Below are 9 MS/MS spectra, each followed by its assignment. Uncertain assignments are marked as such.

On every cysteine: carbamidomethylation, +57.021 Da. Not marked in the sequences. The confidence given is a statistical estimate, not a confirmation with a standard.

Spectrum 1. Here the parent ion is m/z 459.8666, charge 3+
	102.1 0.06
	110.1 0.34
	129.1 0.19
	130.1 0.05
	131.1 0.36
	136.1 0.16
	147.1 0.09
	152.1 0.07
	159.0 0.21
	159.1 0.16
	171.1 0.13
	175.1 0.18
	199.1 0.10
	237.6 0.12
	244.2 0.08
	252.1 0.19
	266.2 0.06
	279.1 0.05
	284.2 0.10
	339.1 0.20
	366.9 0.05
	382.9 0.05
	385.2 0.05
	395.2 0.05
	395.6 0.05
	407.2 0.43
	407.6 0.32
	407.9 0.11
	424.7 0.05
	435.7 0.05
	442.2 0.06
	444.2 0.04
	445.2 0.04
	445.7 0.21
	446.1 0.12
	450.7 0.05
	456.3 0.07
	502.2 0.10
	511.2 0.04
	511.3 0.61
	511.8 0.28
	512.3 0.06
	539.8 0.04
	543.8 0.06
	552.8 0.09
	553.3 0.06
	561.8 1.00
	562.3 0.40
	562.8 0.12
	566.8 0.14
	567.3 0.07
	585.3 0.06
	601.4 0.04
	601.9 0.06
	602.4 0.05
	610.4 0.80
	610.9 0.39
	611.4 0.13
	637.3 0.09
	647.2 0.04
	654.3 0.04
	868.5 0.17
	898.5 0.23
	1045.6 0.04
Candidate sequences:
* RPLM(ox)T(ph)EPQT(ph)K isolated at M+1, 95%
Bond coverage: 4 of 9
Ion assignments: 129.1 a1 or y1-H2O; 147.1 y1; 339.1 b5-H2O++ or a3; 456.3 y3; 562.3 y8++; 566.8 b9-H3PO4++; 601.9 y9-H2O++; 610.9 y9++

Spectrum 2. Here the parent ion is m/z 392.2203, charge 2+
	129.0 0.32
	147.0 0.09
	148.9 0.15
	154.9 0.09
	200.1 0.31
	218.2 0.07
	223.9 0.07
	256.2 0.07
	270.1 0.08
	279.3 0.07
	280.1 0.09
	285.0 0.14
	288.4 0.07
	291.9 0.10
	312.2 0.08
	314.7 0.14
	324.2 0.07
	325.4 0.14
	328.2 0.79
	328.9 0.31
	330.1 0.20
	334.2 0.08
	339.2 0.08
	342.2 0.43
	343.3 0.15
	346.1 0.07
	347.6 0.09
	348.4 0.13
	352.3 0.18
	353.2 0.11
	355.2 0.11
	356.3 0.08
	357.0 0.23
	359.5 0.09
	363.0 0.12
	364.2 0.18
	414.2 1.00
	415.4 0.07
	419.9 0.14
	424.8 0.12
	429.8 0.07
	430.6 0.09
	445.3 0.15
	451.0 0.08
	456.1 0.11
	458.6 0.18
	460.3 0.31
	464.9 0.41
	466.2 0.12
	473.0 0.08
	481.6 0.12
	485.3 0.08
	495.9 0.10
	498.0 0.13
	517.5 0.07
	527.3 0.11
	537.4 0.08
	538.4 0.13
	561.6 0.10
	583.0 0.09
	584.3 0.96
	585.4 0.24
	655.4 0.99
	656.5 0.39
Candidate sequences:
* QAK(ac)AVPQ, 85%
Precursor error: -3.3 ppm; Bond coverage: 4 of 6
Ion assignments: 129.0 y1-H2O; 147.0 y1; 200.1 b2; 328.2 y6++; 342.2 a3; 352.3 b3-H2O; 414.2 y4; 415.4 y4 isotope; 584.3 y5; 585.4 y5 isotope; 655.4 y6; 656.5 y6 isotope

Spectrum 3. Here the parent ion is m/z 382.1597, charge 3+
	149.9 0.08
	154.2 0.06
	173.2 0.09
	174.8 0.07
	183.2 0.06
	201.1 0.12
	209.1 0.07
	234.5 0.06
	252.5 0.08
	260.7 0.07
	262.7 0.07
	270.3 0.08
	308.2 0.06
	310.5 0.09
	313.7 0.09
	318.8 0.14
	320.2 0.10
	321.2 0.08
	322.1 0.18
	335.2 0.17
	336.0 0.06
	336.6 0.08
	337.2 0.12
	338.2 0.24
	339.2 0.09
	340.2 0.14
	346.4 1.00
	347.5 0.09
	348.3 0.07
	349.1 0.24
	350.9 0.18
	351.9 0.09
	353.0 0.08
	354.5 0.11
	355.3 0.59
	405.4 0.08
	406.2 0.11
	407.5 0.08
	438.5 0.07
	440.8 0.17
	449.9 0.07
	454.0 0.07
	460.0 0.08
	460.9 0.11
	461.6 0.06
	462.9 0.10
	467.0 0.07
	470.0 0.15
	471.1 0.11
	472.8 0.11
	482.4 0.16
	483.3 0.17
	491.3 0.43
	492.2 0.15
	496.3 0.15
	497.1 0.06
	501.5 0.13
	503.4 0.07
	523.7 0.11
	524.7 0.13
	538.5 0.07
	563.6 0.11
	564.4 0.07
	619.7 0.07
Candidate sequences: not identified

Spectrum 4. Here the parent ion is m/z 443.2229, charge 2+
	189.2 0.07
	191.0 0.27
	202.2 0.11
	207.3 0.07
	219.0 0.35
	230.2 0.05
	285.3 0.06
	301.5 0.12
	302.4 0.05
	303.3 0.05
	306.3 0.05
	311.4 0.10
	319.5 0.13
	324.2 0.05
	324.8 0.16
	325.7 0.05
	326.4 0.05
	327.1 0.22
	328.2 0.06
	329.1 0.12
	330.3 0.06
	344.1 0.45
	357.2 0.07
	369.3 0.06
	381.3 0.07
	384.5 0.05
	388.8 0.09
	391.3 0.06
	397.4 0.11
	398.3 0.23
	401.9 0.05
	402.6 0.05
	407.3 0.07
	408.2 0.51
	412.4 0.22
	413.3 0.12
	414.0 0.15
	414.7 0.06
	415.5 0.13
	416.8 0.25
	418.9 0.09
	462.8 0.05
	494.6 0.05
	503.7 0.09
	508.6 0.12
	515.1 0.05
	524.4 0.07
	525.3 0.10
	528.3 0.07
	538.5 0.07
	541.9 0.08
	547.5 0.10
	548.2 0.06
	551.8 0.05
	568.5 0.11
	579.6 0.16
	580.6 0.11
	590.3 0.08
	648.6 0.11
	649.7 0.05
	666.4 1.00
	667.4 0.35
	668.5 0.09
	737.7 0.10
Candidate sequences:
* M(ox)ASHLPGR isolated at M+1, 95%
Bond coverage: 3 of 7
Ion assignments: 191.0 a2; 219.0 b2; 329.1 y3; 579.6 y5; 666.4 y6; 667.4 y6 isotope

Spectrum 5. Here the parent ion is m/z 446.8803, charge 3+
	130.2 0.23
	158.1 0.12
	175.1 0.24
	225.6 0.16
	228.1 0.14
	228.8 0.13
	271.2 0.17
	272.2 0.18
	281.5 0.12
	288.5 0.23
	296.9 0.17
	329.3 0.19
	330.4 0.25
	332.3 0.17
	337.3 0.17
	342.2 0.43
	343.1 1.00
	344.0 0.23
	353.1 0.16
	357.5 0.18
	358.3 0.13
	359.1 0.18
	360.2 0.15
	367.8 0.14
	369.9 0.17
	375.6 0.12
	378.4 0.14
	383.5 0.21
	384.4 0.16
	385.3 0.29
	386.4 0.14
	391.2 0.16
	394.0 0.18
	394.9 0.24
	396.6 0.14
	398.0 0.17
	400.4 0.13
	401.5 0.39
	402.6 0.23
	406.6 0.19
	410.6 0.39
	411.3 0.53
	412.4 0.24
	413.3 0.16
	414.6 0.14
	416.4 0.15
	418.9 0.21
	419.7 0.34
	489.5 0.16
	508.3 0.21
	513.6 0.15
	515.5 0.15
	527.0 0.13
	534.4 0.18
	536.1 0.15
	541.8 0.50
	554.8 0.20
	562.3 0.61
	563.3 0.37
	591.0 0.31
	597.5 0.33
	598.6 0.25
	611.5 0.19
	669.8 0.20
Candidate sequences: unassigned

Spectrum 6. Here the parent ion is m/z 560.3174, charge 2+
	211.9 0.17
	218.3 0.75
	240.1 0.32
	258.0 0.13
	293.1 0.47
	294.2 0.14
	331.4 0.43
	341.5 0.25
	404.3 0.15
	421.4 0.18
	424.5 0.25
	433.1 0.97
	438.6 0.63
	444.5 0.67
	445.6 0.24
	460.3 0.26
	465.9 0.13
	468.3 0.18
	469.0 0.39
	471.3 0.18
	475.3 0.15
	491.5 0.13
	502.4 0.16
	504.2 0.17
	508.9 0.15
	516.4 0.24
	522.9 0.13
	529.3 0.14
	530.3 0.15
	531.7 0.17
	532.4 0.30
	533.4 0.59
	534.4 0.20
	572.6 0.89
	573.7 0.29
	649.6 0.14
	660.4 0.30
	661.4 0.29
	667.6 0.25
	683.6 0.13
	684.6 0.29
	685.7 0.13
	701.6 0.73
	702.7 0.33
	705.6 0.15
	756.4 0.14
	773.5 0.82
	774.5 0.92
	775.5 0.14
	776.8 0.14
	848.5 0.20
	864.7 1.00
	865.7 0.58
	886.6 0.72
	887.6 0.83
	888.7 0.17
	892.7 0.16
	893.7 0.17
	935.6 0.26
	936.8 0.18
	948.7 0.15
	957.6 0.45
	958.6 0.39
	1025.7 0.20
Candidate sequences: none found

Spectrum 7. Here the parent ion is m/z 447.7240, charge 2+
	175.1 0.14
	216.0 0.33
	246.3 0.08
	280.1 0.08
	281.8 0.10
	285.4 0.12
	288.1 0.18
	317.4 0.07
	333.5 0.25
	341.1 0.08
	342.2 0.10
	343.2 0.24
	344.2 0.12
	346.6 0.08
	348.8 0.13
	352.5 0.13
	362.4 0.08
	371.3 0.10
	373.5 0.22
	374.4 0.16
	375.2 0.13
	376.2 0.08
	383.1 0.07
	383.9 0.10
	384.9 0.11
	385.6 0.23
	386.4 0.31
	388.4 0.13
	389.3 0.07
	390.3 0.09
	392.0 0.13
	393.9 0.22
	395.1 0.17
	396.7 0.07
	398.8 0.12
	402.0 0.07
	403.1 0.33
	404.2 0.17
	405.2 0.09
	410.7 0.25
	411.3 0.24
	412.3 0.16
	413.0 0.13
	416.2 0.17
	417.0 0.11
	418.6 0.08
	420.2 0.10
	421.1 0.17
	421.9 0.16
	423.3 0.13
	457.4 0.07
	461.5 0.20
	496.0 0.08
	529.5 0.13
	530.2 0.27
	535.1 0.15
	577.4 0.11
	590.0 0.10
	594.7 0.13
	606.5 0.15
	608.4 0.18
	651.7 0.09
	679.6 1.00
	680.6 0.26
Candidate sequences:
* GRAM(ox)AGSGK(ac) isolated at M+2, 98%
Bond coverage: 6 of 8
Ion assignments: 246.3 y2; 285.4 b3; 333.5 y3; 390.3 y4; 461.5 y5; 608.4 y6; 679.6 y7; 680.6 y7 isotope

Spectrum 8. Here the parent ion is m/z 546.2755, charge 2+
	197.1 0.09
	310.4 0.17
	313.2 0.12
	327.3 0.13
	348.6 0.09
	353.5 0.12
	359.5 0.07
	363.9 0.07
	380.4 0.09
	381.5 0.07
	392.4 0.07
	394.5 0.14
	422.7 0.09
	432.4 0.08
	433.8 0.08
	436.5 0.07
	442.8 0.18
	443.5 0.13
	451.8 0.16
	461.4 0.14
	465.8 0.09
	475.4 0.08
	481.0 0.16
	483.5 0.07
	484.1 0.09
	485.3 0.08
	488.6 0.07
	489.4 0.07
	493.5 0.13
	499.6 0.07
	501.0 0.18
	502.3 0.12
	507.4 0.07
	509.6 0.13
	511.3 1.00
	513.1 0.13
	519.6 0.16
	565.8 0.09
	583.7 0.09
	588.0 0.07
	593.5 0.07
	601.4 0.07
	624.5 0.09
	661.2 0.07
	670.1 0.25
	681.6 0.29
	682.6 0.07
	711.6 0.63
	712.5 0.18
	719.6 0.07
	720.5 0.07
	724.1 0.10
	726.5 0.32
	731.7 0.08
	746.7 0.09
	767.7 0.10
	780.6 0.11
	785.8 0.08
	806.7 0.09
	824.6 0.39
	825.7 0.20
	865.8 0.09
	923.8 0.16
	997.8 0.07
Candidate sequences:
* K(ac)PIAFT(ph)HR, 98%
Precursor error: +3.6 ppm; Bond coverage: 5 of 7
Ion assignments: 353.5 a3; 363.9 y6-H3PO4++; 461.4 y7++; 475.4 y3-H2O; 493.5 y3; 711.6 y5; 712.5 y5 isotope; 726.5 y6-H3PO4; 780.6 b6; 824.6 y6; 825.7 y6 isotope

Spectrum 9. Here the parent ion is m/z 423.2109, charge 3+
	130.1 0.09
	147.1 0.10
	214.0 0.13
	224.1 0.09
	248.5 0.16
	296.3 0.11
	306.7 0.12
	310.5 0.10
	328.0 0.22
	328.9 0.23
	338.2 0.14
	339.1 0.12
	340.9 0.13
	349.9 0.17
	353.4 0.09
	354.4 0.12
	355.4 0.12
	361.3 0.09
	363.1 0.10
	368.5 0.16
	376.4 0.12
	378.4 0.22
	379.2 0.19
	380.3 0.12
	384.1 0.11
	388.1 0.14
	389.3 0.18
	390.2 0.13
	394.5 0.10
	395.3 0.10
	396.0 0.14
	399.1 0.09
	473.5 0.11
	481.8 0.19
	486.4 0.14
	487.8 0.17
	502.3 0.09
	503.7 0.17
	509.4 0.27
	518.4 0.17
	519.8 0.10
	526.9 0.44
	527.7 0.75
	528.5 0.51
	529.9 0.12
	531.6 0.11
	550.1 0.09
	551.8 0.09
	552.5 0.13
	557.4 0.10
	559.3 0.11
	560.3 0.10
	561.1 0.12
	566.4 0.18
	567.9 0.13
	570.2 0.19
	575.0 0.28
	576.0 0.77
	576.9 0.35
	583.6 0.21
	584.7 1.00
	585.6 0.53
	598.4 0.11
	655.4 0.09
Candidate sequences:
* (ac)-K(ac)WKGTCEFK, 70%
Ion assignments: 527.7 b3; 583.6 y4; 584.7 b4

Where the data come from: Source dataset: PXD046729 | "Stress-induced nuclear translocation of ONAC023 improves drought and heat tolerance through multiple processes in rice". The sample originates from Oryza sativa. Recorded on LTQ Orbitrap Velos. Fragment tolerance: 0.5 m/z.